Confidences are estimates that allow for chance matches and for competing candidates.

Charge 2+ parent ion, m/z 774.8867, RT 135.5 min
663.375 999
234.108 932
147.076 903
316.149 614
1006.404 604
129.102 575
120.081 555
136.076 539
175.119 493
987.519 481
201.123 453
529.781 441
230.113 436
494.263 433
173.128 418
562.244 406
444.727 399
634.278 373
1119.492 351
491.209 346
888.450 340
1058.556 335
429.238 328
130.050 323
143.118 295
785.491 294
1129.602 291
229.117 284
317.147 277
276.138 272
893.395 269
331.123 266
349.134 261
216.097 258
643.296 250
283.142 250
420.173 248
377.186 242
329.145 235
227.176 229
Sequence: M[Oxidation]KTPLTEAVAAADSQ
Probability: 0.90
Chemical formula: C64H109N17O25S
Error: +5.6 ppm
Bonds covered: 9 of 14
Precursor neutral mass: 1547.759 Da
Order taken from the database: M1-K2, P4-A8
Fragment assignments: 130.050 = y1-NH3; 147.076 = y1; 216.097 = y2-H2O; 234.108 = y2; 276.138 = b2; 329.145 = int. AAAD; 331.123 = y3-H2O; 349.134 = y3; 377.186 = b3; 420.173 = y4; 444.727 = b8²⁺; 491.209 = y5; 494.263 = b9²⁺; 529.781 = b10²⁺; 562.244 = y6; 888.450 = b8; 987.519 = b9; 1058.556 = b10; 1129.602 = b11

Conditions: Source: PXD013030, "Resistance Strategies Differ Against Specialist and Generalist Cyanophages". Conditions of this sample: organism: Synechococcus; treatment: cyanophage infection. Digestion protease: trypsin. Instrument = Q Exactive; fragmentation = HCD.